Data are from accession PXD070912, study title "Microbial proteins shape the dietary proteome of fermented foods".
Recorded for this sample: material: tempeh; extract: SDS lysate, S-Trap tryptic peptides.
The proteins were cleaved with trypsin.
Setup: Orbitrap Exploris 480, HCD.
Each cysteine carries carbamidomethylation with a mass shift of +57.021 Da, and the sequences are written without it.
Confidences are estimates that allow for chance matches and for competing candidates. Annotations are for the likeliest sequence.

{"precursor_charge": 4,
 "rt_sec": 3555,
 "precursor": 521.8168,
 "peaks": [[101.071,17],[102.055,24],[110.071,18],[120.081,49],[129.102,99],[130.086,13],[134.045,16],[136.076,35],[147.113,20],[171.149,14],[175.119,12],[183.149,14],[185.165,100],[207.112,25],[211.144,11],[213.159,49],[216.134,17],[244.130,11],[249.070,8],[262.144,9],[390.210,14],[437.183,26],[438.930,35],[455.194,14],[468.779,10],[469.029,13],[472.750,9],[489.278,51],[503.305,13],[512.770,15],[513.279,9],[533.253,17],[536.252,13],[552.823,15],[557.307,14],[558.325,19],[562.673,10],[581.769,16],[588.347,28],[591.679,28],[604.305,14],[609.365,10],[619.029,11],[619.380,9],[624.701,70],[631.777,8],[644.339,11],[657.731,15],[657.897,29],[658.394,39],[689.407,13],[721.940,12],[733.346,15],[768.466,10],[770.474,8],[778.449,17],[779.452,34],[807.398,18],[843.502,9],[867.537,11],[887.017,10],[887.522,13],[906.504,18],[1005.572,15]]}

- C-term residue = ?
  Lysine (K).

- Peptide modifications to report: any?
  Yes. Modification entry: deamidation on N6.

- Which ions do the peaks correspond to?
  [(147.113, "y1 +K"), (262.144, "y2 +D"), (778.449, "y6"), (906.504, "y7 +Q"), (1005.572, "y8 +V"), (552.823, "y9++ +V"), (609.365, "y10++ +L"), (657.897, "y11++ +P"), (438.930, "y11+++"), (721.940, "y12++ +K"), (779.452, "y13++ +N[+0.9840]"), (843.502, "y14++ +K"), (562.673, "y14+++"), (887.017, "y15++ +S"), (591.679, "y15+++"), (624.701, "y16+++ +V"), (468.779, "y16++++"), (657.731, "y17+++ +V"), (213.159, "b2 +LV"), (770.474, "b7"), (867.537, "b8 +P"), (129.102, "y1-H2O"), (130.086, "y1-NH3"), (244.130, "y2-H2O"), (185.165, "a2"), (183.149, "internal-PL-CO"), (211.144, "internal-PL"), (216.134, "internal-SK"), (101.071, "imm Q"), (120.081, "imm F"), (469.029, "y16++++ isotope"), (658.394, "y11++ isotope"), (887.522, "y15++ isotope")]

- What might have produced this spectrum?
    LVVSKN[+0.9840]KPLVVQFQKLDK, 98%